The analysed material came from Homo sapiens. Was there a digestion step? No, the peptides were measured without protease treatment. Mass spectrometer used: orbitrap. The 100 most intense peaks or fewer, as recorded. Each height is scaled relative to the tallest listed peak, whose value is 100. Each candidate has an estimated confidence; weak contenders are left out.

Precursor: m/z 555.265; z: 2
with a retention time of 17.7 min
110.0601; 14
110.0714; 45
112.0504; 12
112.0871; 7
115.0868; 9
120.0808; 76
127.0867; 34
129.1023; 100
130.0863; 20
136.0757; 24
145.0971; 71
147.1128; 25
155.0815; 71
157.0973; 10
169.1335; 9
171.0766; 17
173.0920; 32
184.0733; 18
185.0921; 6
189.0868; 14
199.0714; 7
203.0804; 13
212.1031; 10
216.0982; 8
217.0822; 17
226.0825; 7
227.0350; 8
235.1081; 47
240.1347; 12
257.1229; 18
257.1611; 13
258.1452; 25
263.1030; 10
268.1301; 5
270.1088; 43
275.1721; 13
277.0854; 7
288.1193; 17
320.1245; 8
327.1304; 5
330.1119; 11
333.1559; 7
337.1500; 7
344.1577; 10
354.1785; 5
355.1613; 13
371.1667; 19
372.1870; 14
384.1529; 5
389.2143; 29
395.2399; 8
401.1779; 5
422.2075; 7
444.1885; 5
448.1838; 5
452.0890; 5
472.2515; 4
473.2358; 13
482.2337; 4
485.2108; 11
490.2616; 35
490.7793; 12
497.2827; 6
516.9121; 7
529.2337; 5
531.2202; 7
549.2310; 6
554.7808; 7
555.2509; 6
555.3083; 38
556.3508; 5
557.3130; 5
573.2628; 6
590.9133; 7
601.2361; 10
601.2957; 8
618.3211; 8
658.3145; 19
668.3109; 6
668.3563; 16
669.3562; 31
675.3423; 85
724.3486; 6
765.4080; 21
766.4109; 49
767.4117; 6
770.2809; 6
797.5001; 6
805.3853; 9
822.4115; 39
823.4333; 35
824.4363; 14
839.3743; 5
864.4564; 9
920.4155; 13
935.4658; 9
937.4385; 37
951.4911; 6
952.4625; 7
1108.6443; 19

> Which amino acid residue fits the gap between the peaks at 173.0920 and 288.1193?
Gap: 115.0273 | Match: aspartate (D) | Residue mass: 115.0269

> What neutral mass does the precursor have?
Neutral mass: 1108.515 Da; formula: (m/z − 1.00728) × 2.

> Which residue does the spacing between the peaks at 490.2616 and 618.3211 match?
The spacing of 128.0595 matches glutamine (Q), whose residue mass is 128.0586.

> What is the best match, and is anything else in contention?
ATDFGQTNQK (confidence 99%)

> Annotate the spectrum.
* 129.1023 = y1-H2O
* 675.3423 = y6
* 120.0808 = imm. F
* 155.0815 = b2-H2O
* 145.0971 = a2
* 235.1081 = DF-CO internal
* 270.1088 = b3-H2O
* 822.4115 = y7
* 937.4385 = y8
* 490.2616 = y4
* 173.0920 = b2
* 389.2143 = y3
* 258.1452 = y2-NH3
* 147.1128 = y1
* 130.0863 = y1-NH3
* 658.3145 = y6-NH3
* 217.0822 = TD internal
* 288.1193 = b3
* 372.1870 = y3-NH3
* 189.0868 = TD-CO internal
* 920.4155 = y8-NH3
* 257.1611 = y2-H2O
* 275.1721 = y2
* 473.2358 = y4-NH3
* 263.1030 = DF internal
* 344.1577 = QTN internal
* 805.3853 = y7-NH3
* 601.2957 = y5-NH3
* 216.0982 = TN internal
* 320.1245 = DFG internal
* 618.3211 = y5
* 199.0714 = TD-H2O internal
* 333.1559 = FGQ internal
* 401.1779 = GQTN internal
* 448.1838 = DFGQ internal
* 472.2515 = y4-H2O

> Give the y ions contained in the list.
y1, y2, y3, y4, y5, y6, y7 and y8.